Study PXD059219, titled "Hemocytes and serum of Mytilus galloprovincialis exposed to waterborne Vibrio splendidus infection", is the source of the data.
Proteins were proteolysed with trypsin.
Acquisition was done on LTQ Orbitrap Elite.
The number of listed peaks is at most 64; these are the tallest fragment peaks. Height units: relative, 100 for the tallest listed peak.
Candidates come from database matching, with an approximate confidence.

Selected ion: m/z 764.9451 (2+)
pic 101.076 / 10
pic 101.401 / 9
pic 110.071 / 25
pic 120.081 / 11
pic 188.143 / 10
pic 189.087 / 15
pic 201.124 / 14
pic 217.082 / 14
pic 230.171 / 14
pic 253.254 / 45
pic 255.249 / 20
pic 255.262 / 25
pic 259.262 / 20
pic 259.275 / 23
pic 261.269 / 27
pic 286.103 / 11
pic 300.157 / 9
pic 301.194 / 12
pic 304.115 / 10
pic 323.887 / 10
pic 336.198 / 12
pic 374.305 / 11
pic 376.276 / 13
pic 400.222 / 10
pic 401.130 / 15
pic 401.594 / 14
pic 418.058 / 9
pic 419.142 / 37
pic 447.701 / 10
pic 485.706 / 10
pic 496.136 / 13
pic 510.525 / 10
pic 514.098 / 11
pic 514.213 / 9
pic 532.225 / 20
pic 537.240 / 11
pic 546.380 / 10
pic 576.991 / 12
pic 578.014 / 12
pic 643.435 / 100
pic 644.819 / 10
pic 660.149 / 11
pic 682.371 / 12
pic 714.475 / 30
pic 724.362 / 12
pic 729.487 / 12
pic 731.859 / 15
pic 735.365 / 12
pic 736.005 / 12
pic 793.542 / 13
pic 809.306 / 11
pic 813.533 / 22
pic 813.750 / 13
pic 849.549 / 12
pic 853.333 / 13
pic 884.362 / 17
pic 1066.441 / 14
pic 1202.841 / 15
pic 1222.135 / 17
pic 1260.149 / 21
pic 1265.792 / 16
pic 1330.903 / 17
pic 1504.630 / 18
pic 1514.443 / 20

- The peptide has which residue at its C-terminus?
  Lysine, symbol K.

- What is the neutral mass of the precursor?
  Neutral mass: 1527.876 Da; formula: (m/z − 1.00728) × 2.

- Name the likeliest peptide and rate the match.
  DTSDLAIVAPGLK(tmt)
Chance of being right: 99%

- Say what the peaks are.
  376.276 [y1]; 546.380 [y3]; 643.435 [y4]; 714.475 [y5]; 813.533 [y6]; 217.082 [b2]; 304.115 [b3]; 419.142 [b4]; 532.225 [b5]; 286.103 [b3-H2O]; 401.130 [b4-H2O]; 514.213 [b5-H2O]; 189.087 [a2]; 300.157 [int(DLA)]; 230.171 [tag ion]